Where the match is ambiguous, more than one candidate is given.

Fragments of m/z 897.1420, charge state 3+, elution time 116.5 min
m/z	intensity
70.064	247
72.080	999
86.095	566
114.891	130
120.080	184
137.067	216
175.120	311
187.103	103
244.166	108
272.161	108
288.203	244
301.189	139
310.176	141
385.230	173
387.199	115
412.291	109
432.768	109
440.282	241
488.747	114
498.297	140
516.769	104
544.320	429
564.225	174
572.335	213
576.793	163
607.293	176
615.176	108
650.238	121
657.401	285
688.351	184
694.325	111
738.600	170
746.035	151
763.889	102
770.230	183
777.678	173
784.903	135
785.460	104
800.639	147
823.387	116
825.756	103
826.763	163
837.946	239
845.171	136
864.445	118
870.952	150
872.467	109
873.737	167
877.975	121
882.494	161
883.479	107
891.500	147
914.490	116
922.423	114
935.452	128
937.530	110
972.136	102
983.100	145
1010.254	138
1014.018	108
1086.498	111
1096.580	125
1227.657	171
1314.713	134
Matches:
1) YCVQLSQIQAQISALEEQLQQIR, probability 0.99
Modifications: none | Elemental formula: C116H193N33O38S | Error: +5.1 ppm | Cleavages seen: 11 of 22
Peak labels: 72.080 = imm(V), 86.095 = imm(L/I), 544.320 = y4, 175.120 = y1, 657.401 = y5, 288.203 = y2, 607.293 = b5, 1227.657 = y10, 1314.713 = y11, 935.452 = b8, 877.975 = y15++, 914.490 = y7, 694.325 = b6, 272.161 = ISA internal, 785.460 = y6

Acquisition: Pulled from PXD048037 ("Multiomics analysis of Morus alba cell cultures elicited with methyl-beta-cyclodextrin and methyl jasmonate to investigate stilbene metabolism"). The sample was obtained from Morus alba. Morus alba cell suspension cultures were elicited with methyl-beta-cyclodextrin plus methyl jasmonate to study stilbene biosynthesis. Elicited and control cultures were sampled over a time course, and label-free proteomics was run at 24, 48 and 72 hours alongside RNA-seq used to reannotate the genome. Conditions of this sample: material: suspension culture cells; extract: total protein, phenol extraction, tryptic digest. Digestion of the proteins employed trypsin. The measurements used 6550 iFunnel Q-TOF LC/MS as the mass spectrometer and CID for fragmentation.